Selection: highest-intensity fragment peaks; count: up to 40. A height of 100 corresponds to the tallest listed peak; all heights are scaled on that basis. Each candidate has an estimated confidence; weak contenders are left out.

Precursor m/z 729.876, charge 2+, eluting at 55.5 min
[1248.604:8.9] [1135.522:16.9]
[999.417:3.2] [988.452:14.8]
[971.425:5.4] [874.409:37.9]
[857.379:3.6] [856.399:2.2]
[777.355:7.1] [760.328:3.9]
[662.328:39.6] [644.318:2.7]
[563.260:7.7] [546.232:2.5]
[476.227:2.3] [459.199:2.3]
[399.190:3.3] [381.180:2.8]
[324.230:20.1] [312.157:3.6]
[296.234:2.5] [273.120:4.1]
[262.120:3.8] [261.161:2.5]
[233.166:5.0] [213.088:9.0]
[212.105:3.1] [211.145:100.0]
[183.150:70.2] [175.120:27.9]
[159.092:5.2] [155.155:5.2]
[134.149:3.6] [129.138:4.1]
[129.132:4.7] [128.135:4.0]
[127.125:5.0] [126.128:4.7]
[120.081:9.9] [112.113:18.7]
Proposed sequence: (+26)-LALFNPDVSWDR [probable, 90%]
Modifications: an acetaldehyde adduct on the N-terminus
Calculated monoisotopic mass: 1457.7303 Da
Bonds covered: 9 of 11
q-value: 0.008
Taxon: Mus musculus
Measured neutral mass: 1457.737 Da
What each peak is: 112.113 (a1) | 120.081 (imm. F) | 159.092 (imm. W) | 175.120 (y1) | 183.150 (a2) | 211.145 (b2) | 212.105 (int(NP)) | 213.088 (int(PD)) | 233.166 (int(LF-CO)) | 261.161 (int(LF)) | 262.120 (int(FN)) | 273.120 (y2-NH3) | 296.234 (a3) | 312.157 (int(PDV)) | 324.230 (b3) | 399.190 (int(PDVS)) | 459.199 (y3-NH3) | 476.227 (y3) | 546.232 (y4-NH3) | 563.260 (y4) | 644.318 (y5-H2O) | 662.328 (y5) | 760.328 (y6-NH3) | 777.355 (y6) | 856.399 (y7-H2O) | 857.379 (y7-NH3) | 874.409 (y7) | 971.425 (y8-NH3) | 988.452 (y8) | 1135.522 (y9) | 1248.604 (y10)

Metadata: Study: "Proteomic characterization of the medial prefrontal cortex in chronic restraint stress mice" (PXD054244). The origin of the sample is Mus musculus. Sample conditions: material: medial prefrontal cortex. Protease: trypsin. Instrument = Orbitrap Fusion Lumos.